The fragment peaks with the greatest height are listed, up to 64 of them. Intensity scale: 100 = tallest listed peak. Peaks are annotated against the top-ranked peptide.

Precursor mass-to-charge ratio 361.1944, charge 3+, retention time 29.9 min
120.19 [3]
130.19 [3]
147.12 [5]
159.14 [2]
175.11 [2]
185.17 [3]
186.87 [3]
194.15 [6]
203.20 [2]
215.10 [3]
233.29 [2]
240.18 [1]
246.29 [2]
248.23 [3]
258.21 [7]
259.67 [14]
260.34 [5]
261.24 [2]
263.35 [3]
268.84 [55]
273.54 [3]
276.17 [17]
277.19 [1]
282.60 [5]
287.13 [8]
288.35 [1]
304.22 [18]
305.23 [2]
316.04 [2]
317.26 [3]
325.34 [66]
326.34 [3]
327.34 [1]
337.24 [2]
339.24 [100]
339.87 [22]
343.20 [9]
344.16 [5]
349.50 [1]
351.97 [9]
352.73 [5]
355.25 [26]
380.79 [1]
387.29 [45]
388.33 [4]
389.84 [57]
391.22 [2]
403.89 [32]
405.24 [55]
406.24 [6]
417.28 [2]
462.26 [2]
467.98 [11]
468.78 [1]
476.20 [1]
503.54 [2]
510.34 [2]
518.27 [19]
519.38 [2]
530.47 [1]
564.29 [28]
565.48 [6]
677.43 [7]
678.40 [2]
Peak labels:
  147.12 y1 +K
  276.17 y2 +E
  405.24 y3 +E
  518.27 y4 +L
  259.67 y4^2
  389.84 y6^2 +PY
  467.98 y7^2 +R
  304.22 b2 +FR
  564.29 b4 +PY
  677.43 b5 +L
  339.24 b5^2
  403.89 b6^2 +E
  258.21 y2-18
  287.13 b2-17
  355.25 prec-18^3
  406.24 y3 isotope
  519.38 y4 isotope
  565.48 b4 isotope
  678.40 b5 isotope
Candidate sequences:
* FRPYLEEK: 99%
Calculated mass: 1080.5604 Da
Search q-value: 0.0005
Protein: Oligoendopeptidase, M3 family (SAMN02745229_00297, A0A1M5QFM5)
Species: Butyrivibrio fibrisolvens
Order not shown by the fragments: P3-Y4

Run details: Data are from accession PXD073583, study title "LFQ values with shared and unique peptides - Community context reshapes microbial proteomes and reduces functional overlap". Experimental condition: medium: YCFA medium. The proteins underwent trypsin digestion. The method of fragmentation was CID. Low-resolution MS/MS; allow 0.5 m/z on fragment masses.